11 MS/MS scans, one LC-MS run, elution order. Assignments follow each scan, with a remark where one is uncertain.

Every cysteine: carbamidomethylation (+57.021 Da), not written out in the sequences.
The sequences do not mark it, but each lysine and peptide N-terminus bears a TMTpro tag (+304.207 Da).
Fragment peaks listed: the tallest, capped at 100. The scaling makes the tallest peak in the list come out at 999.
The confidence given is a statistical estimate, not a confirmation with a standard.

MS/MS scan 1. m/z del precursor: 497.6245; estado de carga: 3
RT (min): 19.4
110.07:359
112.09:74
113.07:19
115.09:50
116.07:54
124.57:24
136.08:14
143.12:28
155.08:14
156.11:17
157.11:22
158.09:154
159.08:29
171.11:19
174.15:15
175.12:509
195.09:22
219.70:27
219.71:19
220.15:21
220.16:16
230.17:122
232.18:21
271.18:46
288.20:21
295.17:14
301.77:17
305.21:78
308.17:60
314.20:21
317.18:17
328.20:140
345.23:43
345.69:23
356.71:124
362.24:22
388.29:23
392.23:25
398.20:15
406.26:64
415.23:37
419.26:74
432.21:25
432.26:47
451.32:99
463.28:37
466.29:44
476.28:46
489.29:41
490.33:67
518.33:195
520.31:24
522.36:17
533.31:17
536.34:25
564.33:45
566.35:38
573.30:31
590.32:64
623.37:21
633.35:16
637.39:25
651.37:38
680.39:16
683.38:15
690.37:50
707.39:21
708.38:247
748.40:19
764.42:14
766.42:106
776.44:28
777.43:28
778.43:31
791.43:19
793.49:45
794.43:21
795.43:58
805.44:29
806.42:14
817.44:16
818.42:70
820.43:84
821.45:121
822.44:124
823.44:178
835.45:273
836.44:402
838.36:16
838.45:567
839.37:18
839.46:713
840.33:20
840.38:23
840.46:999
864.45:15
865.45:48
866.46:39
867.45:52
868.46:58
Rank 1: GGVHGAAADK
ID confidence: 90%
Other possibilities: -
Precursor error: +1.2 ppm
Intensity explained: 15%
Bond coverage: 9 of 9
Order not shown by the fragments: none
Ions assigned:
immonium H 110.07
tag ion 305.21
b4++ 328.20
b5++ 356.71
b1+ 362.24
b6++ 392.23
b2+ 419.26
y1+ 451.32
a3+ 490.33
b3+ 518.33
y2+ 566.35
y3+ 637.39
Likely co-fragmented peptide: TGTSGLR, charge 2, m/z 498.29; its peaks: y1+ 175.12, y2+ 288.20, y3+ 345.23, y4+ 432.26, b2+ 463.28, y5+ 533.31, b3+ 564.33, y6+ 590.32, b4+ 651.37, b5+ 708.38

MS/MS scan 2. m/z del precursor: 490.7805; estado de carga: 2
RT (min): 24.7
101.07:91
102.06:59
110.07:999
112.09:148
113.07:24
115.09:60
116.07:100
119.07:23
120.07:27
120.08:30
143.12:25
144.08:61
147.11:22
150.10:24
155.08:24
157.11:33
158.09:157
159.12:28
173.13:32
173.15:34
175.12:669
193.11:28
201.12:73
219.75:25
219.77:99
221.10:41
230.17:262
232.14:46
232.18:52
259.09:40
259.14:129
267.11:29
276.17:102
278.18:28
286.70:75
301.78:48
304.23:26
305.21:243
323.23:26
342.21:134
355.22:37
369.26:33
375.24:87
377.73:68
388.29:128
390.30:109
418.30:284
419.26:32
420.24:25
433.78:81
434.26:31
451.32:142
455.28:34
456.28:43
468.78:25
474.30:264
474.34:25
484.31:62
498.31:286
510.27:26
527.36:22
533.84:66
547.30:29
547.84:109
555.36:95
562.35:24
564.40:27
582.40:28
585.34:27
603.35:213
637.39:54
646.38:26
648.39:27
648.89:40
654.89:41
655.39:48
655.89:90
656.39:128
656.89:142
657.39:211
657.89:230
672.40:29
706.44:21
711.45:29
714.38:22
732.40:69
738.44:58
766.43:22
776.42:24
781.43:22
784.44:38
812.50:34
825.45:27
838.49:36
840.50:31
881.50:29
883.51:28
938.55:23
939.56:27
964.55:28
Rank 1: no reliable match

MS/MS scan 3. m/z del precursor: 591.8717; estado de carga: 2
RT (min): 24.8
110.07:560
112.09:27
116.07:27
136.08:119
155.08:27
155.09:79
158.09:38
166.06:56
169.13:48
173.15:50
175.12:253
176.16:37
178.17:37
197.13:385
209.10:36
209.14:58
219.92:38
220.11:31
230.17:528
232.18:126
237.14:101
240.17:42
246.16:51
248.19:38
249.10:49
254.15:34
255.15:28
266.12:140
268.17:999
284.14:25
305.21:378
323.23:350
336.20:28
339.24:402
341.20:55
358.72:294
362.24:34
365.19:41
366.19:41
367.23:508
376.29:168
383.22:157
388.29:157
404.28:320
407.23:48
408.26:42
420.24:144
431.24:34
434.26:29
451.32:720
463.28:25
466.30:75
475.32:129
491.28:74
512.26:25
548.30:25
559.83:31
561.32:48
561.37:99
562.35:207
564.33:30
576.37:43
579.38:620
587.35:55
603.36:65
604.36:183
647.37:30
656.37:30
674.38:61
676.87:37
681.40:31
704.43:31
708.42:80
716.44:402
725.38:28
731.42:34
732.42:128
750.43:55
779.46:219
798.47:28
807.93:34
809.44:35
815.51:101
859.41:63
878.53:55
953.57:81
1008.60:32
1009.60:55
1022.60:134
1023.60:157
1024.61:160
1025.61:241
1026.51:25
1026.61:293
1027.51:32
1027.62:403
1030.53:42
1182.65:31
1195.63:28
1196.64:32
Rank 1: no peptide assigned

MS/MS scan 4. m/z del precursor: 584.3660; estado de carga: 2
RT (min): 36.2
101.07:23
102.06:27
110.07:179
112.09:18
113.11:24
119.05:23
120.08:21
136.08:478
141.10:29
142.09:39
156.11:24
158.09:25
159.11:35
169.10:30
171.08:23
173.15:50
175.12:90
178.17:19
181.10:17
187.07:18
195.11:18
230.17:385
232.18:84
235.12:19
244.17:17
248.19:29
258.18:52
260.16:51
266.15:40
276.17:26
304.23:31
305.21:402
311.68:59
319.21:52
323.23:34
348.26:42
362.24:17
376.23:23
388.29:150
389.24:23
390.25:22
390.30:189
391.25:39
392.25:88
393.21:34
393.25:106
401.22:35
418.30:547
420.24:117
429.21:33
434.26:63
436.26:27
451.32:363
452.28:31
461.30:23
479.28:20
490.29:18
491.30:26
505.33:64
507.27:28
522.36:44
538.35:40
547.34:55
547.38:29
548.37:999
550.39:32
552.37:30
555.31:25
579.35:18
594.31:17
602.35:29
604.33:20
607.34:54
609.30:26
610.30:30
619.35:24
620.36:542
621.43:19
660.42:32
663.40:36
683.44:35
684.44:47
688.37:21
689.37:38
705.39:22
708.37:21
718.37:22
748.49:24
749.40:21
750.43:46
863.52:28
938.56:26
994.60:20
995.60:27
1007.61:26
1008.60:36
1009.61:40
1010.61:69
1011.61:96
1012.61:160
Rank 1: unidentified

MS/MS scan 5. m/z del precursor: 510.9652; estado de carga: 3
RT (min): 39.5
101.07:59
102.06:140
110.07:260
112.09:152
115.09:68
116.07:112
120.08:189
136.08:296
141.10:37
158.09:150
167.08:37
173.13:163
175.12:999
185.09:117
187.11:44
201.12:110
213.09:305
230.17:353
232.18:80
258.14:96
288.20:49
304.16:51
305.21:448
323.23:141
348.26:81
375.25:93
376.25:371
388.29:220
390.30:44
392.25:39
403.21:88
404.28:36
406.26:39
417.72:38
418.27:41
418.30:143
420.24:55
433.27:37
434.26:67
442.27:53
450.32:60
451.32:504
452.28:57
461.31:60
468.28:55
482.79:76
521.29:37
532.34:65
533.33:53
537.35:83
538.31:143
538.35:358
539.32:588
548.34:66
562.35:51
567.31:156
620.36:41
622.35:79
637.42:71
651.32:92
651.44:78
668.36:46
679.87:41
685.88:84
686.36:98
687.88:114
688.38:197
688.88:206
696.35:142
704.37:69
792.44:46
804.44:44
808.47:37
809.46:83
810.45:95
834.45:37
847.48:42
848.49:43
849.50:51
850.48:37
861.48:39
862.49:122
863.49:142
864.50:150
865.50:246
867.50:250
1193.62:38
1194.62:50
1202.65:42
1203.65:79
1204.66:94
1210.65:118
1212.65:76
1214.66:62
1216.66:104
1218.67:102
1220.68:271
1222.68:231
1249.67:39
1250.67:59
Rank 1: FDEVKER
ID confidence: 60%
Other possibilities: -
Ions assigned:
immonium E 102.06
immonium R-NH3 112.09
immonium F 120.08
y1-NH3+ 158.09
y1+ 175.12
y2+ 304.16
tag ion 305.21
y4++ 418.27
b1+ 452.28
y5++ 482.79
a2+ 539.32
b2+ 567.31
a3+ 668.36
b3+ 696.35

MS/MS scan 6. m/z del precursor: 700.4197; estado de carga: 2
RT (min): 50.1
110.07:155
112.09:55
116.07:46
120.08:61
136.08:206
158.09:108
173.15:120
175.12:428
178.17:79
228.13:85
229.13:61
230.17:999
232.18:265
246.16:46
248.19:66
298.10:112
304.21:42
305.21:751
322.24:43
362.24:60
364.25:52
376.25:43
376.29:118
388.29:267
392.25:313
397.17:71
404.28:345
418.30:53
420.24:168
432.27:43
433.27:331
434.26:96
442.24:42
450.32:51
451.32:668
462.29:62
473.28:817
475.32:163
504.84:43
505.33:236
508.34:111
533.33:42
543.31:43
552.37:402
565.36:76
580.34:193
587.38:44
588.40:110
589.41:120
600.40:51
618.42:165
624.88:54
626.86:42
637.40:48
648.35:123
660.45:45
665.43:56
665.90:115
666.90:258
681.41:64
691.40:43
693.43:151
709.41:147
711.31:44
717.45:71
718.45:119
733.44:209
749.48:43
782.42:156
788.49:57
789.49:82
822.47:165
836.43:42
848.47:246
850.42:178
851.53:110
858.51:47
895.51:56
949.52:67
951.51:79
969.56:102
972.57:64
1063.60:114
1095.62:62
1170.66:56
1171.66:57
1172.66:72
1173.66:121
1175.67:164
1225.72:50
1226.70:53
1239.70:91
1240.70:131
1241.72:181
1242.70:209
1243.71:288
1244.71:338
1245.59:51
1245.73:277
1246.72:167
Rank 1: SLIDDTK
ID confidence: 70%
Other possibilities: -
Ions assigned:
tag ion 305.21
a1+ 364.25
b1+ 392.25
y1+ 451.32
b2+ 505.33
y2+ 552.37
b3-H2O+ 600.40
b3+ 618.42
b4+ 733.44
y4+ 782.42
b5+ 848.47
y5+ 895.51
b6+ 949.52

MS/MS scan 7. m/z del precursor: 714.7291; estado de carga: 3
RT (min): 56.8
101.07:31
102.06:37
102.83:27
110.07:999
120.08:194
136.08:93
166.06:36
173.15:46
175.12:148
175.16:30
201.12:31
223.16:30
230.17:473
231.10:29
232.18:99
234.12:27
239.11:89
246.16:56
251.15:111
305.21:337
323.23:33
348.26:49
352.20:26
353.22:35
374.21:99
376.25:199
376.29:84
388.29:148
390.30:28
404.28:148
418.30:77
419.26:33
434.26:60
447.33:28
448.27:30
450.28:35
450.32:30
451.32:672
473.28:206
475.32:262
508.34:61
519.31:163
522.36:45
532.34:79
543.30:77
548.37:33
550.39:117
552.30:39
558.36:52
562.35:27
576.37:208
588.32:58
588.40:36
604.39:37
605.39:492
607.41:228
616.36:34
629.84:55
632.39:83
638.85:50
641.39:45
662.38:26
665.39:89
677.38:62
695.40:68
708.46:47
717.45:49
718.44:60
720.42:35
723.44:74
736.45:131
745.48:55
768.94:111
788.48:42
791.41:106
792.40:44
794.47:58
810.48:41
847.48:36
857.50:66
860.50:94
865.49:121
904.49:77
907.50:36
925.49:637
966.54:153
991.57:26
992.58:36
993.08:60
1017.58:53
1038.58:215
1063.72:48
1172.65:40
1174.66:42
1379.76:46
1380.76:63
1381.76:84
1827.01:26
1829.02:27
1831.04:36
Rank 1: no reliable match

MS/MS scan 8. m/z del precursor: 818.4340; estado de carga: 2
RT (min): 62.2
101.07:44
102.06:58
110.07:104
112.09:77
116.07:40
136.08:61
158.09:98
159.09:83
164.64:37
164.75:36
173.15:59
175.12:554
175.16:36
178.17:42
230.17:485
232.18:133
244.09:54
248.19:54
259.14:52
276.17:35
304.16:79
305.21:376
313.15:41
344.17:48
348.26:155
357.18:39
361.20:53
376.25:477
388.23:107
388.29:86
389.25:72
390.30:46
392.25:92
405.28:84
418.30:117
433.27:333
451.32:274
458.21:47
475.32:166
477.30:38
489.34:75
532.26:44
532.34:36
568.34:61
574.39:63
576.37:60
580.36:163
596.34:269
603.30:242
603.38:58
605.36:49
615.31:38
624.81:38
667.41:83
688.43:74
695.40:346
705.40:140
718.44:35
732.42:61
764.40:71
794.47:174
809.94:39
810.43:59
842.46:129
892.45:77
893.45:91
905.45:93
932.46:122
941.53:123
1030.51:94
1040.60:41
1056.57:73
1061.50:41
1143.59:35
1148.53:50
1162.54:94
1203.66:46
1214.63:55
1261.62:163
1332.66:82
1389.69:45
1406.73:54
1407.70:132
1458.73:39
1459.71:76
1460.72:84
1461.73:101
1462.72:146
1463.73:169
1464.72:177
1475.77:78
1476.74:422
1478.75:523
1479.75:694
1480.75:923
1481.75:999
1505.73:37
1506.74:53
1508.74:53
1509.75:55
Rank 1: SVNISMGPLEER
ID confidence: 30%
Other possibilities: -
Ions assigned:
immonium E 102.06
immonium R-NH3 112.09
y1-NH3+ 158.09
y1+ 175.12
y2+ 304.16
tag ion 305.21
b1+ 392.25
b3+ 605.36
b4+ 718.44
b9+ 1203.66

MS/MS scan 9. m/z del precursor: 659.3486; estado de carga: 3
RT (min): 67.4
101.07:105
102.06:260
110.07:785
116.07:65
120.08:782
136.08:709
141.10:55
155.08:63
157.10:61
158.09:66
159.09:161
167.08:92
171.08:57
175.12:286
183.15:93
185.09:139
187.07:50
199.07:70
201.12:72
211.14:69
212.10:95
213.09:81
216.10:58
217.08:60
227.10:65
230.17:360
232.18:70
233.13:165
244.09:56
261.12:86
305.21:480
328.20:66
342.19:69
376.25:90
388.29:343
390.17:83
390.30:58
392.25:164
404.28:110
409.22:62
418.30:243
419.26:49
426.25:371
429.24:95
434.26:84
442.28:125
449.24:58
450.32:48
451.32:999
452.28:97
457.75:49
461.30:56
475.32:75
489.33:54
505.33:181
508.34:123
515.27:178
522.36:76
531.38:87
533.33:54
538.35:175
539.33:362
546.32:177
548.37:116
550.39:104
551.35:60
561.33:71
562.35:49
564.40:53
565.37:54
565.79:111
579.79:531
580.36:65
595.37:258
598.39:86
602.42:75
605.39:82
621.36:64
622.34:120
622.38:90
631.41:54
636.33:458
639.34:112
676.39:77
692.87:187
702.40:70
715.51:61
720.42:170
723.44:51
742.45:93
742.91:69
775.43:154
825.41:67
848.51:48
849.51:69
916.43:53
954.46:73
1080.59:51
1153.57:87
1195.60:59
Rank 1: FVATEGEDFHLPPGR
ID confidence: 80%
Other possibilities: -
Ions assigned:
immonium E 102.06
immonium H 110.07
immonium F 120.08
y1-NH3+ 158.09
y1+ 175.12
tag ion 305.21
y4-NH3+ 409.22
y4+ 426.25
b1+ 452.28
y5+ 539.33
b2+ 551.35
b3+ 622.38
y6+ 676.39
b4+ 723.44
b8+ 1153.57

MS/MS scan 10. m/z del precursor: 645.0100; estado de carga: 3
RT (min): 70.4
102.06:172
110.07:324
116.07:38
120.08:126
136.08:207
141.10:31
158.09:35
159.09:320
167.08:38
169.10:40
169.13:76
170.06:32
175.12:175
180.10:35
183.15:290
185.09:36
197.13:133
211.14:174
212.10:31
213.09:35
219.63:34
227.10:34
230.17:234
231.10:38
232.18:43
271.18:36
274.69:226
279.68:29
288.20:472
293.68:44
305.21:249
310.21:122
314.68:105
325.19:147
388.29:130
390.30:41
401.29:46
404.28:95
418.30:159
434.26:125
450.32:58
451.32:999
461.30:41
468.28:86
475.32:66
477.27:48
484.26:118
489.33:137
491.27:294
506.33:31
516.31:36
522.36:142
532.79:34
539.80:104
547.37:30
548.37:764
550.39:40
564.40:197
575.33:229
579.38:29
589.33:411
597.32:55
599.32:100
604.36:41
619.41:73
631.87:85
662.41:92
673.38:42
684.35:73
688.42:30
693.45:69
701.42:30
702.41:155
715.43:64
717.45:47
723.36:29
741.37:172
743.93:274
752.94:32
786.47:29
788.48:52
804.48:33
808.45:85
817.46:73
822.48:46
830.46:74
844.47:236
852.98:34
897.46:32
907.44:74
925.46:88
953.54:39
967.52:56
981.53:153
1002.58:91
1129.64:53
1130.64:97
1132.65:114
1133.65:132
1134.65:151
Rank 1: EYSGPSWEELK
ID confidence: 99%
Other possibilities: -
Precursor error: -2.3 ppm
Intensity explained: 25%
Bond coverage: 9 of 10
Order not shown by the fragments: P5-S6
Ions assigned:
immonium E 102.06
immonium Y 136.08
immonium W 159.09
tag ion 305.21
b1+ 434.26
y1+ 451.32
y2+ 564.40
b2+ 597.32
b3+ 684.35
y3+ 693.45
b4-H2O+ 723.36
b4+ 741.37
y4-H2O+ 804.48
y4+ 822.48
a6+ 897.46
b6-H2O+ 907.44
b6+ 925.46

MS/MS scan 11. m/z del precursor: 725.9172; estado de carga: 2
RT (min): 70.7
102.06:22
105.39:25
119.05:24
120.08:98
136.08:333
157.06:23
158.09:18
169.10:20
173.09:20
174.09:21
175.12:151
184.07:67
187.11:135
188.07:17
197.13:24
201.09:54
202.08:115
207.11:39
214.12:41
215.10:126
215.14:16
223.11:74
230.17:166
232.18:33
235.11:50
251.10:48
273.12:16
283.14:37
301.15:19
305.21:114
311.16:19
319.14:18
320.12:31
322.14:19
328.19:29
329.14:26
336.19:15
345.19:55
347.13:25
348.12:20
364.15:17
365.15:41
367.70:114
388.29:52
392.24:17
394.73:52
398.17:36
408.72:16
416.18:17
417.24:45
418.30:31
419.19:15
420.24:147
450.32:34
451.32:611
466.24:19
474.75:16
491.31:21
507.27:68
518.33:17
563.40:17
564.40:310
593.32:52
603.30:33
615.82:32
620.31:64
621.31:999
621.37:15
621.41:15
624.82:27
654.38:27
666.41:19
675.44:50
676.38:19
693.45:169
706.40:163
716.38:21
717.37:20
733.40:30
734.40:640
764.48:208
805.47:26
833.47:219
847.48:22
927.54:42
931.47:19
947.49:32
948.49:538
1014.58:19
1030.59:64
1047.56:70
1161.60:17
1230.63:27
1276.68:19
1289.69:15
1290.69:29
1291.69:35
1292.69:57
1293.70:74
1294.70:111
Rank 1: DSNLIVVGSSR
ID confidence: 45%
Other possibilities: -
Ions assigned:
y1-NH3+ 158.09
y1+ 175.12
tag ion 305.21
a1+ 392.24
b1+ 420.24
b2+ 507.27
a3+ 593.32
b3-H2O+ 603.30
b3+ 621.31
a4+ 706.40
b4-H2O+ 716.38
b4-NH3+ 717.37
b4+ 734.40
b5+ 847.48

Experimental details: This one is from Arabidopsis thaliana. Proteolytic enzyme: trypsin. Which instrument and fragmentation? Q Exactive HF and HCD.